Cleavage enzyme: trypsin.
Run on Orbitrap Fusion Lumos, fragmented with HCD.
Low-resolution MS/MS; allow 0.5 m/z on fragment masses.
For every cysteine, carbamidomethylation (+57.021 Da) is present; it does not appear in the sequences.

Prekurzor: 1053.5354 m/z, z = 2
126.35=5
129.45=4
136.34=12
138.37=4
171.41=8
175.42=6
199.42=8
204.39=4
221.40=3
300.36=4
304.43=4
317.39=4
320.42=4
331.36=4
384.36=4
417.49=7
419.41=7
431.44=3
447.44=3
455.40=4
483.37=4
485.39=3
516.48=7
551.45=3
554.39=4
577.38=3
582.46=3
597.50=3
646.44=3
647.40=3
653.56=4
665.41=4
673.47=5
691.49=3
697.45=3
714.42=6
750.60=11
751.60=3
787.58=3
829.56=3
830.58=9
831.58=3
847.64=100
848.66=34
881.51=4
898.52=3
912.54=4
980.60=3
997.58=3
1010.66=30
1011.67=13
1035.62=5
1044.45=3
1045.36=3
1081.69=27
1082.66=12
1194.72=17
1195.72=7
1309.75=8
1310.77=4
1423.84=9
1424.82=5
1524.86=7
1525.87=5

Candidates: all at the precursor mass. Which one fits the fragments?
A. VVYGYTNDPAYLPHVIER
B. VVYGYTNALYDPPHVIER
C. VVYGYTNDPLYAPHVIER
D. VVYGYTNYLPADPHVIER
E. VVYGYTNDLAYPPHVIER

VVYGYTNDLAYPPHVIER, option E. Matched b and y fragment ions: 15 for A, 13 for B, 15 for C, 12 for D and 18 for E.

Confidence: near certain
Peak identities: 136.34: imm. Y, 171.41: a2, 175.42: y1, 199.42: b2, 304.43: y2, 417.49: y3, 419.41: b4, 516.48: y4, 554.39: a5, 582.46: b5, 653.56: y5, 665.41: b6-H2O, 750.60: y6, 751.60: y6 iso1, 829.56: y7-H2O, 830.58: y7-NH3, 831.58: y7-NH3 iso1, 847.64: y7, 848.66: y7 iso1, 912.54: b8, 1010.66: y8, 1011.67: y8 iso1, 1081.69: y9, 1082.66: y9 iso1, 1194.72: y10, 1195.72: y10 iso1, 1309.75: y11, 1310.77: y11 iso1, 1423.84: y12, 1424.82: y12 iso1, 1524.86: y13, 1525.87: y13 iso1